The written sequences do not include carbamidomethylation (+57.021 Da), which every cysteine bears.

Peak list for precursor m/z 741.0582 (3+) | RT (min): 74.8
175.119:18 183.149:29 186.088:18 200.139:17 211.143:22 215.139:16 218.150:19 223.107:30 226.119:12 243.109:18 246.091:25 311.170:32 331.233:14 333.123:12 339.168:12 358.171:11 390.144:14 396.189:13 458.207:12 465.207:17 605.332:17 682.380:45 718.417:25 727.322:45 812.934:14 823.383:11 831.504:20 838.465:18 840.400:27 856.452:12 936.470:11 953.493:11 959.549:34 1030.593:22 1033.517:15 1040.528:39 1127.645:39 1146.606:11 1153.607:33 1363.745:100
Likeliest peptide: QGGLGSMNIPILSDKTYDIAK
Reliability: 0.90
Calculated monoisotopic mass: 2220.1460 Da
Mass error: +3.0 ppm
Backbone bonds with an ion: 9 of 20
Protein match: Thioredoxin peroxidase (DPMN_083120, A0A9D4BHY5)
Protein positions: 93-113
Precursor neutral mass: 2220.153 Da
What each peak is:
mz,ion
218.15,y(2)+
331.23,y(3)+
838.47,y(7)+
953.49,y(8)+
1040.53,y(9)+
1153.61,y(10)+
1363.75,y(12)+
682.38,y(12)++
186.09,b(2)+
243.11,b(3)+
200.14,y(2)-H2O+
936.47,y(8)-NH3+
339.17,b(4)-NH3+
396.19,b(5)-NH3+
727.32,b(8)-H2O+
840.40,b(9)-H2O+
183.15,int(IP-CO)
211.14,int(IP)
246.09,int(MN)
333.12,int(SMN)
390.14,int(GSMN)

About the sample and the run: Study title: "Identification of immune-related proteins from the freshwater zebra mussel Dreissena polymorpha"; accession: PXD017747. The origin of the sample is Dreissena polymorpha. Proteins were subjected to digestion with trypsin. The instrument in this experiment was Q Exactive HF.